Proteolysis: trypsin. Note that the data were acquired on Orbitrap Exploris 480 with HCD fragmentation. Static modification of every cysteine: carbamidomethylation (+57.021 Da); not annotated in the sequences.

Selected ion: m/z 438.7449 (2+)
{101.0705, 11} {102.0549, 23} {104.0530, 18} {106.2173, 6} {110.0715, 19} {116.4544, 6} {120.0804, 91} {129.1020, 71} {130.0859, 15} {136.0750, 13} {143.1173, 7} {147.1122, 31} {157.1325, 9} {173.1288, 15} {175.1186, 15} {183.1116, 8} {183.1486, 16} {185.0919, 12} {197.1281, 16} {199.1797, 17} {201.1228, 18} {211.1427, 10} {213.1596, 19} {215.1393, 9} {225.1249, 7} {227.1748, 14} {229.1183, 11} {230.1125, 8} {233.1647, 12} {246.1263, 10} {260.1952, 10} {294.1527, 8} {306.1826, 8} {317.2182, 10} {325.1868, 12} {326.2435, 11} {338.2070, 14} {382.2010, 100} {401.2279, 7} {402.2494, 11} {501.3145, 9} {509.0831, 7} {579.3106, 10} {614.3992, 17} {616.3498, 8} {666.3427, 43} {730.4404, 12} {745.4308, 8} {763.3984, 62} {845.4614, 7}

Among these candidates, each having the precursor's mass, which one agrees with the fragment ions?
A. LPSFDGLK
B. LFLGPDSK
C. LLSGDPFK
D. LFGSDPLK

A
Ion matches (b and y): 8 for A, 3 for B, 4 for C and 4 for D.

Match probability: 0.99
Assigned peaks: y7++ = 382.2010; imm F = 120.0804; y1-H2O = 129.1020; y7 = 763.3984; y6 = 666.3427; y1 = 147.1122; a2 = 183.1486; y1-NH3 = 130.0859; PS internal = 185.0919; y3 = 317.2182; b2 = 211.1427; y2 = 260.1952; y5 = 579.3106